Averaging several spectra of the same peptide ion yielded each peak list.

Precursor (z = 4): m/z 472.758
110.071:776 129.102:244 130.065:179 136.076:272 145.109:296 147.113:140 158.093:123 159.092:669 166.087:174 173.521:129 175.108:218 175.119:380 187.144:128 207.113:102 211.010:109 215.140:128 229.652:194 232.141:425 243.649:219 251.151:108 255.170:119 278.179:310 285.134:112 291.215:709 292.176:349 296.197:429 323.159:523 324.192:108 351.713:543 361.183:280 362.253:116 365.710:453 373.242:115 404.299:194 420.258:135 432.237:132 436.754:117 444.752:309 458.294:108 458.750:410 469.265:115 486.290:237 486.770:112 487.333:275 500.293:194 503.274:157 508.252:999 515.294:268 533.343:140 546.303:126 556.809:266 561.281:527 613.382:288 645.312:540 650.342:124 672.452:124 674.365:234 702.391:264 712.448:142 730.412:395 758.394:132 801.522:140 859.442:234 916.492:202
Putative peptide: (itraq4)-RGQPFWLTLHFEGR (99%)
Molecular formula: C86[13C]3H130N25[15N]O20; Calculated monoisotopic mass: 1887.0026 Da; Matched intensity: 53%; Backbone bonds with an ion: 11 of 13; Residues whose order the peaks leave open: R1-Q3
Peaks accounted for:
immonium H 110.071
tag ion 145.109
y1-NH3 158.093
immonium W 159.092
y1 175.119
internal LT-CO 187.144
internal LT 215.140
y2 232.141
b3++ 243.649
internal LH 251.151
internal HF 285.134
b4++ 292.176
y5++ 323.159
y3 361.183
b5++ 365.710
a3 458.294
b6++ 458.750
b3-NH3 469.265
b3 486.290
y8++ 486.770
y4 508.252
b7++ 515.294
b8-H2O++ 556.809
y5 645.312
b5 730.412
y6 758.394
y7 859.442
b6 916.492

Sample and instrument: Sample species: Plasmodium falciparum. Fragment ions were generated by HCD.